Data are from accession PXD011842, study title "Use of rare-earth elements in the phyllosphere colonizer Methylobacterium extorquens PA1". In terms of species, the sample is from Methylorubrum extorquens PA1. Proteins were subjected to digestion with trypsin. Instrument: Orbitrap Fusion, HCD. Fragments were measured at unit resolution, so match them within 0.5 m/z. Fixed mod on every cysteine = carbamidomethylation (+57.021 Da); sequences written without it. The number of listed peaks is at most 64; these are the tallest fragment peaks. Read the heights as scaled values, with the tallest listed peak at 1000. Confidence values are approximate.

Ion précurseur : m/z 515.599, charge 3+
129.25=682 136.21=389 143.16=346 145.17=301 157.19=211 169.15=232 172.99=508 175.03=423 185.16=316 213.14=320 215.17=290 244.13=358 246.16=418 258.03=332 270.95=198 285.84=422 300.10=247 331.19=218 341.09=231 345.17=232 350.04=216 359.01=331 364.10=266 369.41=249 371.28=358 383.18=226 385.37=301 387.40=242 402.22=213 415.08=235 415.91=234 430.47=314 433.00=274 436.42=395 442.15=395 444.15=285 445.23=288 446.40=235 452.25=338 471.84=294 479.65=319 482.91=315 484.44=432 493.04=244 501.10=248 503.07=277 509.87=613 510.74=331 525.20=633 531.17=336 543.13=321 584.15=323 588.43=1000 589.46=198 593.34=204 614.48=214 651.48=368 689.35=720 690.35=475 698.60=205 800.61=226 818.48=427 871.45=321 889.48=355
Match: TAIADAIAETGAESPK
ID confidence: 0.99
Monoisotopic mass: 1543.7730 Da
Cleavages seen: 8 of 15
Observed mass: 1543.775 Da
Order not fixed by the main ion series: T1-A2, I3-I7, A12-E13, P15-K16
Identified fragments:
129.25=682 [?] 136.21=389 [?] 143.16=346 [?] 145.17=301 [a2+] 157.19=211 [?] 169.15=232 [?] 172.99=508 [b2+] 175.03=423 [?] 185.16=316 [?] 213.14=320 [?] 215.17=290 [?] 244.13=358 [y2+] 246.16=418 [?] 258.03=332 [a3+] 270.95=198 [?] 285.84=422 [?] 300.10=247 [?] 331.19=218 [y3+] 341.09=231 [?] 345.17=232 [y7++] 350.04=216 [?] 359.01=331 [?] 364.10=266 [b8++] 369.41=249 [?] 371.28=358 [?] 383.18=226 [?] 385.37=301 [?] 387.40=242 [?] 402.22=213 [?] 415.08=235 [?] 415.91=234 [?] 430.47=314 [?] 433.00=274 [?] 436.42=395 [?] 442.15=395 [?] 444.15=285 [?] 445.23=288 [y9++] 446.40=235 [?] 452.25=338 [?] 471.84=294 [?] 479.65=319 [b10++] 482.91=315 [?] 484.44=432 [?] 493.04=244 [?] 501.10=248 [?] 503.07=277 [?] 509.87=613 [precursor-H2O+++] 510.74=331 [?] 525.20=633 [?] 531.17=336 [y5+] 543.13=321 [b6+ or b12++] 584.15=323 [?] 588.43=1000 [y6+] 589.46=198 [y6+ iso1] 593.34=204 [?] 614.48=214 [?] 651.48=368 [b14++] 689.35=720 [y7+] 690.35=475 [?] 698.60=205 [?] 800.61=226 [?] 818.48=427 [y8+] 871.45=321 [?] 889.48=355 [y9+]